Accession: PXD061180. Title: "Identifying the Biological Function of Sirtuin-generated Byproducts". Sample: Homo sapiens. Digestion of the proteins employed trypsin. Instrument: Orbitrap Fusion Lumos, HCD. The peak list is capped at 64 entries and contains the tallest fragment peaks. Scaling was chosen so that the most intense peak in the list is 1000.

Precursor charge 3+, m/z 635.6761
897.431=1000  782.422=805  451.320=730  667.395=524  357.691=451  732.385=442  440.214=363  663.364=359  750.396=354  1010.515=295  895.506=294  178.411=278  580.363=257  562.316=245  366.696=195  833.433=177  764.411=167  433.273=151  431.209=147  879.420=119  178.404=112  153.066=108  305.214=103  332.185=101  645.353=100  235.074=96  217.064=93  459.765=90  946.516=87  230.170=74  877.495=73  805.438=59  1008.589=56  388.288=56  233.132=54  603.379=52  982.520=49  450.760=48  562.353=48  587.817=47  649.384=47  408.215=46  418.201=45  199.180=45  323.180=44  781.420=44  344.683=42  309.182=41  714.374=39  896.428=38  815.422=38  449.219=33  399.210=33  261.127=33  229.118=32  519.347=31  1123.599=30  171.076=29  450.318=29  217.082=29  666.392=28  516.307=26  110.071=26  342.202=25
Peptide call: [TMTpro]-QETSM[Oxidation]ILDSEK[TMTpro], 0.99
Modified residues: a TMTpro tag on the N-terminus, oxidation on M5 and a TMTpro tag on K11 | Elemental formula: C68[13C]14H139N15[15N]4O29S | Calculated mass: 1904.0058 Da | Precursor error: +0.4 ppm | Bond coverage: 10 of 10 | Source protein: Transport and Golgi organization protein 1 homolog (MIA3, Q5JRA6) | Position in protein: 780-790 | Taxon: Homo sapiens | Residues whose order the peaks leave open: none
Marked peaks: 897.431: b5 | 782.422: y4 | 451.320: y1 | 667.395: y3 | 732.385: b4-H2O | 663.364: b3 | 750.396: b4 | 1010.515: b6 | 895.506: y5 | 580.363: y2 | 562.316: b2 | 833.433: b5-CH4SO | 764.411: y4-H2O | 433.273: b1 | 879.420: b5-H2O | 305.214: intact tag | 645.353: b3-H2O | 235.074: SM[Oxidation] internal | 217.064: SM[Oxidation]-H2O internal | 946.516: b6-CH4SO | 877.495: y5-H2O | 1008.589: y6 | 233.132: M[Oxidation]I-CO internal | 982.520: a6 | 562.353: y2-H2O | 649.384: y3-H2O | 261.127: M[Oxidation]I internal | 229.118: LD internal | 1123.599: b7 | 217.082: SE internal | 342.202: ILD internal